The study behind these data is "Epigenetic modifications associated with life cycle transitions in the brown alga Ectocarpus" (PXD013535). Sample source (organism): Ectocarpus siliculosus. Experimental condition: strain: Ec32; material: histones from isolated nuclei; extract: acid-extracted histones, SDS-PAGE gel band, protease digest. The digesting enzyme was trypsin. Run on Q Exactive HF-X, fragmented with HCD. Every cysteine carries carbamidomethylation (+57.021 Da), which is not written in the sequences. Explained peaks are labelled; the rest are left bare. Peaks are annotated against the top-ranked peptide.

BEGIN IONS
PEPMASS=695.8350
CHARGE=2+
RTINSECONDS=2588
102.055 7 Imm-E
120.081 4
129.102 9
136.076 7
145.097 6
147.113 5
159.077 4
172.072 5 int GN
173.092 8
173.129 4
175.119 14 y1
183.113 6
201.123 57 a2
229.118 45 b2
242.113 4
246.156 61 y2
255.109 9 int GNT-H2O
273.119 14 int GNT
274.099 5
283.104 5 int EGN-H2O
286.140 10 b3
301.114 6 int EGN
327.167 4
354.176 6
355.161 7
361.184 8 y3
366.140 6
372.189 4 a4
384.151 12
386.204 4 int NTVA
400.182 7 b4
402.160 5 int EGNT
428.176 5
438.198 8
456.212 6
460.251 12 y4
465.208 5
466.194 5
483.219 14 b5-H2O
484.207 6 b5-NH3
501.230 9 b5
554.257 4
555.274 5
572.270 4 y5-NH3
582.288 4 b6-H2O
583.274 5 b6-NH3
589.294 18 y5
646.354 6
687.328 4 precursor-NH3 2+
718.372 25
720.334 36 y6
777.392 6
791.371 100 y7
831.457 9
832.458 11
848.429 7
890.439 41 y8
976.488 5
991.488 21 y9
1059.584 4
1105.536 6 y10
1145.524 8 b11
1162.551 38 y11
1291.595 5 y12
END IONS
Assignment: VEGNTVAMEVDAR
Probability correct: 0.99
PTMs: none | Theoretical neutral mass: 1389.6558 Da | Precursor mass error: -0.3 ppm | Matched intensity: 74% | Cleavages seen: 12 of 12 | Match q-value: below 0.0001 | Taxon: Ectocarpus siliculosus | Order taken from the database: none